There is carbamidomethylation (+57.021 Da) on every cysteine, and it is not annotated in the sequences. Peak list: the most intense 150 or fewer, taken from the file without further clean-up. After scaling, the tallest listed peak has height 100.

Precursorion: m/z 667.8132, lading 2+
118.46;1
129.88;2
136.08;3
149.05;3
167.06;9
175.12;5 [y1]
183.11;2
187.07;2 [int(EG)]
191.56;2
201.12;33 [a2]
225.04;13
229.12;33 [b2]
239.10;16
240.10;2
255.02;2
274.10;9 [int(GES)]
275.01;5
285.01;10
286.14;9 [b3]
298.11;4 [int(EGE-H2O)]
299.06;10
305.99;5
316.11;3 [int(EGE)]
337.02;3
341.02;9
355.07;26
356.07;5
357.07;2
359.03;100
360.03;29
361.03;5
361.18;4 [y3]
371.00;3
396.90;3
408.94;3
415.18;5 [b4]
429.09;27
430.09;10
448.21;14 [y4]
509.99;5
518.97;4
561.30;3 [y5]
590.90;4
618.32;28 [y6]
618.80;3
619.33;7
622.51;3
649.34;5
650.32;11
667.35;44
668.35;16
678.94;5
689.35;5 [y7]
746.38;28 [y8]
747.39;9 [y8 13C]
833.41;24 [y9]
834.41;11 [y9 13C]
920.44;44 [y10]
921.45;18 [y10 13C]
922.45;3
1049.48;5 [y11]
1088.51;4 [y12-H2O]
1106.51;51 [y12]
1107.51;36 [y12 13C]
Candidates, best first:
1. VEGESSGAGLSADR	near certain, 99%
Modified residues: none | Elemental formula: C52H87N17O24 | Mass error: +0.6 ppm | Share of listed intensity explained: 48% | Source protein: Engulfment and cell motility protein 3 (ELMO3, Q96BJ8) | Protein positions: 322-335 | Species: Homo sapiens | Neutral mass: 1333.612 Da | Stretches of unproven order: V1-E2, A12-D13

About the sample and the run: The sample was taken from Homo sapiens. Fragmented by HCD.